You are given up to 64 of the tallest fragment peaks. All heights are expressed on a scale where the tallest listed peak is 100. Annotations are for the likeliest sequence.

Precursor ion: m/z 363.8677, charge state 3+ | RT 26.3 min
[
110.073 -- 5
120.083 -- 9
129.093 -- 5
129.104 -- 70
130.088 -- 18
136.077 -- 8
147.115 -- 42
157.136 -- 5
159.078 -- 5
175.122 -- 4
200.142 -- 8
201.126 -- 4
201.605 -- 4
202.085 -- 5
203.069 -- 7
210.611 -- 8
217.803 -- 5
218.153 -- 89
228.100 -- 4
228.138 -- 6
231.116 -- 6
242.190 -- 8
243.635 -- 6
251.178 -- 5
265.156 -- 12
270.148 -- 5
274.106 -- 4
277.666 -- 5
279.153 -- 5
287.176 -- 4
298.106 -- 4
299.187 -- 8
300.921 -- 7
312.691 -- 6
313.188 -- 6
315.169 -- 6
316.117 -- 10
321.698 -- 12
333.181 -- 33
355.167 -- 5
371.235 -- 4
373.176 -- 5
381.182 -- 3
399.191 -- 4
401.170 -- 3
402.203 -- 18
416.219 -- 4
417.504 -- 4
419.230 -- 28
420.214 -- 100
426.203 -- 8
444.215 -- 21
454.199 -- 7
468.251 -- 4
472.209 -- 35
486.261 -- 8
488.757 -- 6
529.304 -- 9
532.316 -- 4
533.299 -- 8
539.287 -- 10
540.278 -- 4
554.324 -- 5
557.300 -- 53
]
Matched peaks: y1 = 147.115; y2 = 218.153; y3 = 333.181; y4 = 420.214; y4^2 = 210.611; y5 = 533.299; y9^2 = 488.757; b2 = 242.190; b3 = 371.235; b4 = 486.261; b4^2 = 243.635; b5 = 557.300; b5^2 = 279.153; y1-H2O = 129.104; y1-NH3 = 130.088; y2-H2O = 200.142; y2-NH3 = 201.126; y3-H2O = 315.169; y4-H2O = 402.203; y4-H2O^2 = 201.605; b4-H2O = 468.251; b5-H2O = 539.287; b5-NH3 = 540.278; b5-H2O^2 = 270.148; a5 = 529.304; internal SN(+0.98) = 203.069; internal SN(+0.98)A = 274.106; internal EDA-H2O = 298.106; internal EDA = 316.117; internal KED-H2O = 355.167; internal KED = 373.176; internal KEDA = 444.215
Putative peptide: LKEDAISN(+0.98)AK (99%)
PTMs: deamidation on N8
Chemical formula: C46H80N12O18
Calculated monoisotopic mass: 1088.5714 Da
Mass error: +9.1 ppm
Matched intensity: 71%
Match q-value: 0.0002
Measured neutral mass: 1088.581 Da
Order taken from the database: none

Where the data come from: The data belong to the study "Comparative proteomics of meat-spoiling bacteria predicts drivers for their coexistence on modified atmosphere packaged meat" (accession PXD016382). Recorded for this sample: material: bacterial cells; medium: meat simulation medium; time: exponential growth phase. Proteolysis was carried out with trypsin. Precursors were fragmented using HCD; instrument: Q Exactive HF-X.